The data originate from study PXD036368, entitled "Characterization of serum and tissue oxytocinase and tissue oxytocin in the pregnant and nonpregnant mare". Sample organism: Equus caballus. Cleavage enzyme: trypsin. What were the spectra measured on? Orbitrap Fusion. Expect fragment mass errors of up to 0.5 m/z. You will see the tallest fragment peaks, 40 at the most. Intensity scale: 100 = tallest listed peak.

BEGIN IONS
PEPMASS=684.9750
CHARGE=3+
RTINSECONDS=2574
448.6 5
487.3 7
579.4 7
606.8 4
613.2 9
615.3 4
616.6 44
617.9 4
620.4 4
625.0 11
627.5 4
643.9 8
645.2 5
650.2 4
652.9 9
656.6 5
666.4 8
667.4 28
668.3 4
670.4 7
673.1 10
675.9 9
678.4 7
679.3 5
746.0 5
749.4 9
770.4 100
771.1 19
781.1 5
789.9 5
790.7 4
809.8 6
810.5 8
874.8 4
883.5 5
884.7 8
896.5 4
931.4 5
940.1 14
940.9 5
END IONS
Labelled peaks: 678.4: y5 | 749.4: y6 +A | 896.5: y7 +F | 579.4: b11++ | 652.9: b12++ +F | 746.0: b14++ +AD | 883.5: b16++ +QF | 940.1: b17++ +L | 667.4: b6-NH3 | 643.9: b12-H2O++ | 668.3: b6-NH3 iso1
Call: GHNDLM(ox)GTAEDFADQFLR
Confidence: 0.90
Close rivals: -
Formula: C87H129N25O31S
Precursor mass error: +1.2 ppm
Matched intensity: 24%
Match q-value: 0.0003
Precursor neutral mass: 2051.903 Da
Residues whose order the peaks leave open: G1-D11, Q15-F16